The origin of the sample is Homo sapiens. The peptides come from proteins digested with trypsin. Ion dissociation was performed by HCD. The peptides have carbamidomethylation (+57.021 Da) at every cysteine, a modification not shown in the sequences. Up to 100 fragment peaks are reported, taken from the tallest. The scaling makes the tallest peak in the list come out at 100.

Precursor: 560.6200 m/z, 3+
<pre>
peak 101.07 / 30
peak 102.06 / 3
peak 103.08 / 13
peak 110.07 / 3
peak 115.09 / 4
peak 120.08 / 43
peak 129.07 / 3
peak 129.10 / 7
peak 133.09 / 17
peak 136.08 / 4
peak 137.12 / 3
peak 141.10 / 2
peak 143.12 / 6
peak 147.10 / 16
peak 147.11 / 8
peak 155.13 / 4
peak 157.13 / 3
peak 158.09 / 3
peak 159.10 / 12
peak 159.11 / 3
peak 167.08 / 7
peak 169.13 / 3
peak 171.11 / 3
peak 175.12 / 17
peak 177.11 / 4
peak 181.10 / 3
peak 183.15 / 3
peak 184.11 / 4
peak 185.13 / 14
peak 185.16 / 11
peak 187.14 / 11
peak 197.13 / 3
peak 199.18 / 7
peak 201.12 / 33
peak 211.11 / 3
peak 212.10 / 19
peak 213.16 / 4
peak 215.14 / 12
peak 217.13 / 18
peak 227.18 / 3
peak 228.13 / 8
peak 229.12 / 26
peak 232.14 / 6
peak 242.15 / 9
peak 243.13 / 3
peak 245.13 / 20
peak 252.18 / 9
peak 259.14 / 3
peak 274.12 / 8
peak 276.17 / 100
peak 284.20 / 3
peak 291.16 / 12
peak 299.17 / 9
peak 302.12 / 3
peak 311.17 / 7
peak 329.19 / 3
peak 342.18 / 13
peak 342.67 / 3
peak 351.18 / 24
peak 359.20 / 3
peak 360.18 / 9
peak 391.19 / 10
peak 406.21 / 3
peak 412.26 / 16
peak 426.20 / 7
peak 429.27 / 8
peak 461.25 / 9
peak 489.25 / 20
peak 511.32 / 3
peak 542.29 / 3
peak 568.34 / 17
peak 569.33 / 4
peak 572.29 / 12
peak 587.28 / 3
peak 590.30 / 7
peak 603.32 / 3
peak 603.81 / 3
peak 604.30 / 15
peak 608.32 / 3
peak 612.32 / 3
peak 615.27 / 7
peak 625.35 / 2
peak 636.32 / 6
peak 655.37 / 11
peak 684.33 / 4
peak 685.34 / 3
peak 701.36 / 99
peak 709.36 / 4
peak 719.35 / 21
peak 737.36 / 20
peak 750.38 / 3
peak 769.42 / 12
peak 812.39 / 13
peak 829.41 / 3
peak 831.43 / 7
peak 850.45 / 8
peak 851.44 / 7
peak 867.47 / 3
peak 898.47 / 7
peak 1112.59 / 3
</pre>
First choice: FPPFFTLQPNVDTR via the M+1 peak
Conf.: 0.50
Alternatives: FPPFFTLQ(deam)PNVDTR (confidence 0.40)
Protein: Vacuolar protein-sorting-associated protein 25 (VPS25, Q9BRG1)
Residues: 13-26
Neutral mass: 1678.838 Da (M+1 peak)
Matched peaks for the leading candidate: 101.07: immonium Q, 120.08: immonium F, 158.09: y1-NH3, 175.12: y1, 184.11: PN-CO internal, 187.14: TL-CO internal, 197.13: TL-H2O internal, 212.10: PN internal, 215.14: TL internal, 217.13: a2, 242.15: LQ internal, 245.13: b2, 259.14: y2-NH3, 276.17: y2, 311.17: PNV internal, 342.18: b3, 342.67: y6-NH3^2, 351.18: y6^2, 391.19: y3, 406.21: y7-H2O^2, 426.20: PNVD internal, 461.25: a4, 489.25: b4, 587.28: y5-NH3, 590.30: PPFFT internal, 604.30: y5, 608.32: a5, 636.32: b5, 684.33: y6-NH3, 701.36: y6, 709.36: y12-NH3^2, 719.35: b6-H2O, 737.36: b6, 812.39: y7-NH3, 829.41: y7, 850.45: b7